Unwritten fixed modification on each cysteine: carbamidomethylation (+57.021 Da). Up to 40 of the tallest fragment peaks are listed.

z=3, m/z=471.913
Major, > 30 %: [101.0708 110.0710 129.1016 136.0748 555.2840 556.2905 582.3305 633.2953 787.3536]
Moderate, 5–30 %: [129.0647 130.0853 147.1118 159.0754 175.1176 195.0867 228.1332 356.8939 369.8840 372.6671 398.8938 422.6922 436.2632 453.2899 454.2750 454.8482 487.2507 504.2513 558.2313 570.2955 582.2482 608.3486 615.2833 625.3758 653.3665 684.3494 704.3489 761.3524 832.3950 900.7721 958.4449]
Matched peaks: 101.0708 imm Q; 110.0710 imm H; 129.1016 y(1)-H2O; 130.0853 y(1)-NH3; 136.0748 imm Y; 147.1118 y(1); 175.1176 b(3)-H2O 2+; 195.0867 internal GH; 372.6671 y(6)-NH3 2+; 436.2632 b(4)-H2O; 454.2750 b(4); 504.2513 y(4); 582.3305 b(5); 615.2833 y(5)-H2O; 625.3758 a(6); 633.2953 y(5); 653.3665 b(6); 761.3524 y(6); 832.3950 y(7)
Match: RIPSQAQEYGHK
Confidence: firm, 99%
Other candidates: -
Elemental formula: C61H96N20O19 | Theoretical neutral mass: 1412.7161 Da | Explained intensity: 61% | Bonds covered: 6 of 11 | Measured neutral mass: 1412.717 Da | Termini: one end was not made by the enzyme | Order not shown by the fragments: R1-S4, Y9-H11

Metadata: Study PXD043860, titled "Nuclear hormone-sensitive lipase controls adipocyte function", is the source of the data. Sample: Homo sapiens. Digestion was done with trypsin. Mass spectrometer: Q Exactive. Where isotope peaks gave a fragment's charge, it was converted to its singly charged m/z.